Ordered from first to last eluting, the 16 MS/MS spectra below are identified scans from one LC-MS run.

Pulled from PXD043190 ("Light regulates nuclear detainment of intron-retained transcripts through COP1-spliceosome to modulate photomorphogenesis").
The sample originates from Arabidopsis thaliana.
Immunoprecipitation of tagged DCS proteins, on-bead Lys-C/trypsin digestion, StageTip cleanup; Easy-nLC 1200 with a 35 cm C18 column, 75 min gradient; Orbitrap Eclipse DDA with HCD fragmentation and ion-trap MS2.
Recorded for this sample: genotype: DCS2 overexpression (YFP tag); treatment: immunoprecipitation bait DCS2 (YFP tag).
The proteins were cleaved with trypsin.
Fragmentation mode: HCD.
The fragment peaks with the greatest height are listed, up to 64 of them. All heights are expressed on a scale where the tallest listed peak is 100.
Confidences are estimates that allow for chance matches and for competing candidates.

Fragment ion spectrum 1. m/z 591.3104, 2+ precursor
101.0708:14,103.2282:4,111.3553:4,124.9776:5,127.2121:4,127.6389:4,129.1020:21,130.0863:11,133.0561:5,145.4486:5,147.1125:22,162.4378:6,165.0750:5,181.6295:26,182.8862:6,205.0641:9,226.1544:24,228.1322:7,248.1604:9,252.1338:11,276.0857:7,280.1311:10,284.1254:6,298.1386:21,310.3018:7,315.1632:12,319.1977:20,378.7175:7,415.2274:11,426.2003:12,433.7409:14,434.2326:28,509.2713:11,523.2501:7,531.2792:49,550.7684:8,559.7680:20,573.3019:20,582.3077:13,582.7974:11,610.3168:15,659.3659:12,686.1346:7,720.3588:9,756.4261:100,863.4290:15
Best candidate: (pyro)-QSVQPKPDATK
Assignment confidence: almost certain
Peak assignments: 101.0708 -> immonium Q; 129.1020 -> y1-H2O; 130.0863 -> y1-NH3; 147.1125 -> y1; 226.1544 -> int(PK); 228.1322 -> int(VQ); 248.1604 -> y2; 280.1311 -> b3-H2O; 284.1254 -> int(PDA); 298.1386 -> b3; 319.1977 -> y3; 378.7175 -> y7++; 426.2003 -> b4; 433.7409 -> y8-H2O++; 434.2326 -> y4; 509.2713 -> int(PKPDA); 523.2501 -> b5; 531.2792 -> y5; 582.3077 -> p-H2O++; 582.7974 -> p-NH3++; 610.3168 -> int(PKPDAT); 659.3659 -> y6; 756.4261 -> y7; 863.4290 -> b8

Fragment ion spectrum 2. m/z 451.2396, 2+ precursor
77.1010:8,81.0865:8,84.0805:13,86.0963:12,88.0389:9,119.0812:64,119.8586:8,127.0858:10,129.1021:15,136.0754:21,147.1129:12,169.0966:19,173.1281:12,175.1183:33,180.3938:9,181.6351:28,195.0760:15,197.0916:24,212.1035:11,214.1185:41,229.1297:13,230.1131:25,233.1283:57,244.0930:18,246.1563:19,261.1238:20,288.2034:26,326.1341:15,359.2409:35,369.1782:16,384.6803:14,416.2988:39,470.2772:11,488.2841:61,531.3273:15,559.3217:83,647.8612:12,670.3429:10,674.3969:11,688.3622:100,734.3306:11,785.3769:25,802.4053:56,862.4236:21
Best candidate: VNEAELAR
Assignment confidence: almost certain
Peak assignments: 86.0963 -> immonium L/I; 175.1183 -> y1; 197.0916 -> b2-NH3; 214.1185 -> b2; 229.1297 -> y2-NH3; 244.0930 -> int(NE); 246.1563 -> y2; 326.1341 -> b3-NH3; 359.2409 -> y3; 470.2772 -> y4-H2O; 488.2841 -> y4; 559.3217 -> y5; 688.3622 -> y6; 785.3769 -> y7-NH3; 802.4053 -> y7

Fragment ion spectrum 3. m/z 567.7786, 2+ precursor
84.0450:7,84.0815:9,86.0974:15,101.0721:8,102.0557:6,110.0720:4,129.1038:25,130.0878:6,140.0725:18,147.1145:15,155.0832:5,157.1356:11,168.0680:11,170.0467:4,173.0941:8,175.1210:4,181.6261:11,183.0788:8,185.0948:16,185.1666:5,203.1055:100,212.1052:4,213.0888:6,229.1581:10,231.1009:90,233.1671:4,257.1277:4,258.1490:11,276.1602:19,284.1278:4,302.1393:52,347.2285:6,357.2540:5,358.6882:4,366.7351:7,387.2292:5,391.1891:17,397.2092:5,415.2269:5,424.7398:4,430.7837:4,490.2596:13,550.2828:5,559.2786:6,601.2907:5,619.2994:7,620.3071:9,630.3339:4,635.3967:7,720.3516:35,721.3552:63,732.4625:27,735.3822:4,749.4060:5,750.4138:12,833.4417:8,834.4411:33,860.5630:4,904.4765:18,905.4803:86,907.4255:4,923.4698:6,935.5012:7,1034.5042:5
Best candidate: TEAITEVDEK
Assignment confidence: almost certain
Peak assignments: 84.0450 -> immonium E-H2O; 84.0815 -> immonium K-NH3; 86.0974 -> immonium L/I; 102.0557 -> immonium E; 129.1038 -> y1-H2O; 130.0878 -> y1-NH3; 147.1145 -> y1; 203.1055 -> a2; 213.0888 -> b2-H2O; 231.1009 -> b2; 258.1490 -> y2-H2O; 276.1602 -> y2; 284.1278 -> b3-H2O; 302.1393 -> b3; 387.2292 -> a4; 391.1891 -> y3; 397.2092 -> b4-H2O; 415.2269 -> b4; 490.2596 -> y4; 559.2786 -> p-NH3++; 601.2907 -> y5-H2O; 619.2994 -> y5; 720.3516 -> y6; 833.4417 -> y7; 904.4765 -> y8

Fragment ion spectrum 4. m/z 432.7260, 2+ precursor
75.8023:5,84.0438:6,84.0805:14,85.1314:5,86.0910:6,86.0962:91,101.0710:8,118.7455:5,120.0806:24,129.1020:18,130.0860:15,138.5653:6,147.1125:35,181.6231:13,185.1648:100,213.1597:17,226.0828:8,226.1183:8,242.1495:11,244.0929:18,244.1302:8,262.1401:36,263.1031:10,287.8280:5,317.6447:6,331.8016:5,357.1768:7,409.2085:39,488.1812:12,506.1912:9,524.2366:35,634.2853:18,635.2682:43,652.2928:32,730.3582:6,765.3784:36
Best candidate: VLQDFDK
Assignment confidence: almost certain
Peak assignments: 84.0438 -> immonium Q-NH3; 84.0805 -> immonium K-NH3; 86.0962 -> immonium L/I; 101.0710 -> immonium Q; 120.0806 -> immonium F; 129.1020 -> y1-H2O; 130.0860 -> y1-NH3; 147.1125 -> y1; 185.1648 -> a2; 213.1597 -> b2; 242.1495 -> int(LQ); 244.0929 -> int(QD); 244.1302 -> y2-H2O; 262.1401 -> y2; 263.1031 -> int(DF); 317.6447 -> y5-H2O++; 357.1768 -> int(LQD); 409.2085 -> y3; 506.1912 -> int(QDFD); 524.2366 -> y4; 634.2853 -> y5-H2O; 635.2682 -> y5-NH3; 652.2928 -> y5; 765.3784 -> y6

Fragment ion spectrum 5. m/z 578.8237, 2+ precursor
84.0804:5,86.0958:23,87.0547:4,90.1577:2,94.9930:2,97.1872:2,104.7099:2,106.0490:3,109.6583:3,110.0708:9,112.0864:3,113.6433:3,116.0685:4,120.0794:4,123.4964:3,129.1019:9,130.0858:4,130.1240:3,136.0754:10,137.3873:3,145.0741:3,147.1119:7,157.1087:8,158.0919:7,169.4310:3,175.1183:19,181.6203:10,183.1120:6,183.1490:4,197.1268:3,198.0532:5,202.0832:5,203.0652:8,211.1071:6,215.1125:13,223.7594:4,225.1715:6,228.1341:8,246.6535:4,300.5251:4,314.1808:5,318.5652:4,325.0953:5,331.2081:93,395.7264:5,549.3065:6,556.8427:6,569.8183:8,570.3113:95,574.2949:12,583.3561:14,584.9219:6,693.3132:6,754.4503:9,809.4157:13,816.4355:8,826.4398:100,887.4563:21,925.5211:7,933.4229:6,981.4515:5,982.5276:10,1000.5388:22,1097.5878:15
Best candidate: RLALEQDVGR
Assignment confidence: almost certain
Peak assignments: 86.0958 -> immonium L/I; 112.0864 -> immonium R-NH3; 157.1087 -> y1-H2O; 158.0919 -> y1-NH3; 175.1183 -> y1; 215.1125 -> y2-NH3; 314.1808 -> y3-NH3; 331.2081 -> y3; 569.8183 -> p-H2O++; 570.3113 -> p-NH3++; 574.2949 -> y5; 583.3561 -> b5; 809.4157 -> b7-NH3; 826.4398 -> b7; 887.4563 -> y8; 982.5276 -> b9; 1000.5388 -> y9

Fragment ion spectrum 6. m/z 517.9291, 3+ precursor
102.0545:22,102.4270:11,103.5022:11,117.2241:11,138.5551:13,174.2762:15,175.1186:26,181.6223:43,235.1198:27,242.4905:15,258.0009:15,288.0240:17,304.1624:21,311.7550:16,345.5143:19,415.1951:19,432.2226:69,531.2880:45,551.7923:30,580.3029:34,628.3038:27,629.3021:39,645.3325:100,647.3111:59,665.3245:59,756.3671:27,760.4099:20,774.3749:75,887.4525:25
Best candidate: HPVETTLENVQER
Assignment confidence: almost certain
Peak assignments: 102.0545 -> immonium E; 175.1186 -> y1; 235.1198 -> b2; 304.1624 -> y2; 415.1951 -> y3-NH3; 432.2226 -> y3; 531.2880 -> y4; 628.3038 -> y5-NH3; 645.3325 -> y5; 647.3111 -> b6-H2O; 665.3245 -> b6; 756.3671 -> y6-H2O; 760.4099 -> b7-H2O; 774.3749 -> y6; 887.4525 -> y7

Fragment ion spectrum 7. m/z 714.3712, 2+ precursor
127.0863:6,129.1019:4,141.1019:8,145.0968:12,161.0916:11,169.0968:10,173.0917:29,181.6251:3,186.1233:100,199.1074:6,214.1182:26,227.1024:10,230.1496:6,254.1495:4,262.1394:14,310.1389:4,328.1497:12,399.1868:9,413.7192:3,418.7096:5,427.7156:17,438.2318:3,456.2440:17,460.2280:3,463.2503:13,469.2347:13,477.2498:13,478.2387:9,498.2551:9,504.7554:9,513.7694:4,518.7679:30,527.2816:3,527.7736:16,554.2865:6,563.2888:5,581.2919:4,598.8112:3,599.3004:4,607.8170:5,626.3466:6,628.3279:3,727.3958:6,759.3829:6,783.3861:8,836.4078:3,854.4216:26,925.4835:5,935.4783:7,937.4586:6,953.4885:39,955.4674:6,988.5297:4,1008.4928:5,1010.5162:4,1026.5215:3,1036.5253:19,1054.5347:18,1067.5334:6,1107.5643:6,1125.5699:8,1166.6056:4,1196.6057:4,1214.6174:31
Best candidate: NVPETKPTEAVTAA
Assignment confidence: highly likely
Peak assignments: 161.0916 -> y2; 186.1233 -> a2; 214.1182 -> b2; 262.1394 -> y3; 310.1389 -> int(PET-H2O); 328.1497 -> int(PET); 399.1868 -> int(PTEA); 456.2440 -> int(PETK); 498.2551 -> int(PTEAV); 598.8112 -> y12-H2O++; 599.3004 -> y12-NH3++; 607.8170 -> y12++; 759.3829 -> y8; 988.5297 -> y10; 1067.5334 -> b10; 1166.6056 -> b11; 1196.6057 -> y12-H2O; 1214.6174 -> y12

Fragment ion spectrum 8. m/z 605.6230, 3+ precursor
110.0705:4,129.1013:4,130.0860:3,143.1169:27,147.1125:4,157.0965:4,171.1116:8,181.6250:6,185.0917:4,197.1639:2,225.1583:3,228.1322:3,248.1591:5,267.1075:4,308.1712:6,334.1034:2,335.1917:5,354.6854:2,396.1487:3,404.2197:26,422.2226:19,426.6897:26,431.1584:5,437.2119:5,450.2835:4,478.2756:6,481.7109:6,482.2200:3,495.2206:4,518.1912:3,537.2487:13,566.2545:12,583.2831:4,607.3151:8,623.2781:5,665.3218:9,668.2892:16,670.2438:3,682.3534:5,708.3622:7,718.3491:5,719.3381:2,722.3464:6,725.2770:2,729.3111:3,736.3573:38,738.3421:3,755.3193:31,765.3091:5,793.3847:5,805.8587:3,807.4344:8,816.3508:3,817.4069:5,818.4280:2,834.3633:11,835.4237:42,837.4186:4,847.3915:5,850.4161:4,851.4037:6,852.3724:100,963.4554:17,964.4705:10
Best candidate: GLGLHEEVQPSMDSSTK
Assignment confidence: almost certain
Peak assignments: 110.0705 -> immonium H; 129.1013 -> y1-H2O; 130.0860 -> y1-NH3; 143.1169 -> a2; 147.1125 -> y1; 157.0965 -> int(PS-CO); 171.1116 -> b2; 185.0917 -> int(PS); 228.1322 -> b3; 248.1591 -> y2; 267.1075 -> int(HE); 308.1712 -> int(GLH); 334.1034 -> int(SMD); 335.1917 -> y3; 396.1487 -> int(HEE); 422.2226 -> y4; 426.6897 -> y8++; 431.1584 -> int(PSMD); 437.2119 -> int(GLHE); 450.2835 -> a5; 478.2756 -> b5; 481.7109 -> y9-H2O++; 495.2206 -> int(HEEV); 518.1912 -> int(PSMDS); 537.2487 -> y5; 607.3151 -> b6; 668.2892 -> y6; 708.3622 -> a7; 718.3491 -> b7-H2O; 729.3111 -> y13-NH3++; 736.3573 -> b7; 755.3193 -> y7; 807.4344 -> a8; 817.4069 -> b8-H2O; 834.3633 -> y8-H2O; 835.4237 -> b8; 852.3724 -> y8

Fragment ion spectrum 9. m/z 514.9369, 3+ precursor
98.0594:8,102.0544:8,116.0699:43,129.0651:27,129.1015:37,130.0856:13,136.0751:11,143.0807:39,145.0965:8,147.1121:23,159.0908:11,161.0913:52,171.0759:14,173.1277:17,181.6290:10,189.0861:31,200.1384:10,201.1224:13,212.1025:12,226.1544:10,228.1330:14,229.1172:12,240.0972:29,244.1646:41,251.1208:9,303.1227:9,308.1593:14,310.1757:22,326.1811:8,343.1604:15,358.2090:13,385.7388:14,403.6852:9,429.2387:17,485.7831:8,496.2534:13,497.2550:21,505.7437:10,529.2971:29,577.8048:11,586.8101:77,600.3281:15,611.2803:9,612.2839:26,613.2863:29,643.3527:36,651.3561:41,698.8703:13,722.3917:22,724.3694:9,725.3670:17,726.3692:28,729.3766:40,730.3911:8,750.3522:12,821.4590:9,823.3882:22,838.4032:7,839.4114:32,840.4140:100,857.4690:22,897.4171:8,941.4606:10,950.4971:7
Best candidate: EQIDSLKEEINPK
Assignment confidence: almost certain
Peak assignments: 102.0544 -> a1; 129.1015 -> y1-H2O; 130.0856 -> y1-NH3; 147.1121 -> y1; 226.1544 -> y2-H2O; 240.0972 -> b2-H2O; 244.1646 -> y2; 358.2090 -> y3; 429.2387 -> y7++; 485.7831 -> y8++; 529.2971 -> y9++; 577.8048 -> y10-H2O++; 586.8101 -> y10++; 600.3281 -> y5; 643.3527 -> y11++; 698.8703 -> y12-NH3++; 729.3766 -> y6; 857.4690 -> y7
Further peaks fit a co-eluting peptide: STNLDWYK (2+), giving 189.0861 -> b2; 310.1757 -> y2; 496.2534 -> y3; 611.2803 -> y4; 724.3694 -> y5; 838.4032 -> y6

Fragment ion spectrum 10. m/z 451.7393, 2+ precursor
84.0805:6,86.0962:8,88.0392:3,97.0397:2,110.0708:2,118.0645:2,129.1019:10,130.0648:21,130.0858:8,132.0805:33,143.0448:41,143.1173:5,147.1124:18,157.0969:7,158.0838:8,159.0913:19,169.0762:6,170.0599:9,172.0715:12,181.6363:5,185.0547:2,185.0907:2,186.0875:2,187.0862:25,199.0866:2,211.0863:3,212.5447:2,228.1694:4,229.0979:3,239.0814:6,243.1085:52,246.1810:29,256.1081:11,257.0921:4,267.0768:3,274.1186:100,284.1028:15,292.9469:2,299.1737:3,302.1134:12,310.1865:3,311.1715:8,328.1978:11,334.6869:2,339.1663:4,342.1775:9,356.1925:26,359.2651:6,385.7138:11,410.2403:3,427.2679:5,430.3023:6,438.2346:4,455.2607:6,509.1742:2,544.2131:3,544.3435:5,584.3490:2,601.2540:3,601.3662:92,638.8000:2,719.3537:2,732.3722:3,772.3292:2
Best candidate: DWGNAIVK
Assignment confidence: almost certain
Peak assignments: 84.0805 -> immonium K-NH3; 86.0962 -> immonium L/I; 88.0392 -> a1; 129.1019 -> y1-H2O; 130.0858 -> y1-NH3; 147.1124 -> y1; 159.0913 -> immonium W; 172.0715 -> int(GN); 186.0875 -> int(NA); 228.1694 -> y2-H2O; 243.1085 -> int(GNA); 246.1810 -> y2; 274.1186 -> a2; 284.1028 -> b2-H2O; 299.1737 -> int(NAI); 302.1134 -> b2; 356.1925 -> int(GNAI); 359.2651 -> y3; 385.7138 -> y7-NH3++; 430.3023 -> y4; 544.2131 -> b5; 544.3435 -> y5; 601.3662 -> y6

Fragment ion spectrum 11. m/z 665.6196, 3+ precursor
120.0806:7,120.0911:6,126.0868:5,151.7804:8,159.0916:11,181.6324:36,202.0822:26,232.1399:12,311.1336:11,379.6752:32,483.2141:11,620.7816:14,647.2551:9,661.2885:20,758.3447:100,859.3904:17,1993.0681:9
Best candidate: SNFDSWPSGSATPGNEEGR
Assignment confidence: highly likely
Peak assignments: 120.0806 -> immonium F; 159.0916 -> immonium W; 202.0822 -> b2; 232.1399 -> y2; 379.6752 -> y7++; 620.7816 -> y13-H2O++; 661.2885 -> y6; 758.3447 -> y7; 859.3904 -> y8

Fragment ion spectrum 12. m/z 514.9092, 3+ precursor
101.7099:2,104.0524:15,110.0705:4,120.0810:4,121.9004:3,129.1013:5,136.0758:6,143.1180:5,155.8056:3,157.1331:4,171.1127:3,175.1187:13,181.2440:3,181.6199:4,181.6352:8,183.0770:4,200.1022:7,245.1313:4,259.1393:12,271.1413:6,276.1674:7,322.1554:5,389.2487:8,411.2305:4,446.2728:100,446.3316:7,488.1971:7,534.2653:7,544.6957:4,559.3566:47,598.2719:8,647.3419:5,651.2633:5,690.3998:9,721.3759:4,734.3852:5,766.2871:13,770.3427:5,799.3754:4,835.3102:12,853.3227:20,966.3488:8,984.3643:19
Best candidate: KDEDYDSMLGITR
Assignment confidence: almost certain
Peak assignments: 104.0524 -> immonium M; 136.0758 -> immonium Y; 143.1180 -> int(LG-CO); 171.1127 -> int(LG); 175.1187 -> y1; 245.1313 -> int(ML); 259.1393 -> y2-NH3; 276.1674 -> y2; 389.2487 -> y3; 446.2728 -> y4; 488.1971 -> b4; 559.3566 -> y5; 651.2633 -> b5; 690.3998 -> y6; 766.2871 -> b6; 835.3102 -> b7-H2O; 853.3227 -> b7; 966.3488 -> b8-H2O; 984.3643 -> b8

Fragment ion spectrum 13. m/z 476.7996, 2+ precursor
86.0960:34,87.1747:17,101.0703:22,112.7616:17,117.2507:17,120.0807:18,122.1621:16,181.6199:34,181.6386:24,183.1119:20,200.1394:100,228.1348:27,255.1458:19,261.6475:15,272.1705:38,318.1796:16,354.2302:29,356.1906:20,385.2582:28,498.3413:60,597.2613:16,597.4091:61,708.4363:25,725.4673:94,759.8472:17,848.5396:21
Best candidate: NLQVLLPR
Assignment confidence: almost certain
Peak assignments: 86.0960 -> immonium L/I; 101.0703 -> immonium Q; 200.1394 -> a2; 228.1348 -> b2; 255.1458 -> y2-NH3; 272.1705 -> y2; 356.1906 -> b3; 385.2582 -> y3; 498.3413 -> y4; 597.4091 -> y5; 708.4363 -> y6-NH3; 725.4673 -> y6

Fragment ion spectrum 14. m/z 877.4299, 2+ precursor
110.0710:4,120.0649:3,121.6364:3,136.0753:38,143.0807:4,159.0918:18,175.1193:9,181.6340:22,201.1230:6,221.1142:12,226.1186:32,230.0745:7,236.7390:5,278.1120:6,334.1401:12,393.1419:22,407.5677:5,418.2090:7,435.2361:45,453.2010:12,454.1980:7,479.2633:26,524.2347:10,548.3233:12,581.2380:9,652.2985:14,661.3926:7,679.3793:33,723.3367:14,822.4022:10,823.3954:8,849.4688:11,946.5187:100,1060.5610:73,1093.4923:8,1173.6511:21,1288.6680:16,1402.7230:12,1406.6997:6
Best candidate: STYNDINPGMIIPYR
Assignment confidence: almost certain
Peak assignments: 136.0753 -> immonium Y; 175.1193 -> y1; 278.1120 -> int(YN); 334.1401 -> b3-H2O; 393.1419 -> int(YND); 418.2090 -> y3-NH3; 435.2361 -> y3; 548.3233 -> y4; 849.4688 -> y7; 946.5187 -> y8; 1060.5610 -> y9; 1173.6511 -> y10; 1288.6680 -> y11; 1402.7230 -> y12

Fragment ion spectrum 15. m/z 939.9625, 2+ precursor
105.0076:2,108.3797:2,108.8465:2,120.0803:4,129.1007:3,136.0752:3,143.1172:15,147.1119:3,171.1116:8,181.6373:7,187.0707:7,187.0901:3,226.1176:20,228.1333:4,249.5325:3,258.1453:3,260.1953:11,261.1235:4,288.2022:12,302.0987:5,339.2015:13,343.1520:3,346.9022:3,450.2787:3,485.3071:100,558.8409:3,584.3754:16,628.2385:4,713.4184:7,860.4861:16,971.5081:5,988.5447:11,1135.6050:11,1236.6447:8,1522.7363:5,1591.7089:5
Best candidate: AVGEDGNTFQFEVPQIK
Assignment confidence: almost certain
Peak assignments: 120.0803 -> immonium F; 129.1007 -> y1-H2O; 143.1172 -> a2; 147.1119 -> y1; 171.1116 -> b2; 187.0707 -> int(GE); 226.1176 -> int(PQ); 228.1333 -> b3; 260.1953 -> y2; 302.0987 -> int(GED); 339.2015 -> int(PQI); 485.3071 -> y4; 584.3754 -> y5; 713.4184 -> y6; 860.4861 -> y7; 971.5081 -> y8-NH3; 988.5447 -> y8; 1135.6050 -> y9; 1236.6447 -> y10; 1522.7363 -> y13

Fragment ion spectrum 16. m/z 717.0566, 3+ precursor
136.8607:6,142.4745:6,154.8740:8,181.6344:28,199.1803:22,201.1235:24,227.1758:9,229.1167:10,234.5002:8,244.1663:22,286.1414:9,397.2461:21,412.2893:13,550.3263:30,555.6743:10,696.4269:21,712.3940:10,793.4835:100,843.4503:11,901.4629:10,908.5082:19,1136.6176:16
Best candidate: IIAGTAANMGIDIDPPILEPK
Assignment confidence: highly likely
Peak assignments: 199.1803 -> a2; 201.1235 -> int(ID-CO); 227.1758 -> b2; 229.1167 -> int(ID); 244.1663 -> y2; 286.1414 -> int(GID); 397.2461 -> y7++; 550.3263 -> int(PPILE); 696.4269 -> y6; 712.3940 -> b8; 793.4835 -> y7; 843.4503 -> b9; 908.5082 -> y8; 1136.6176 -> y10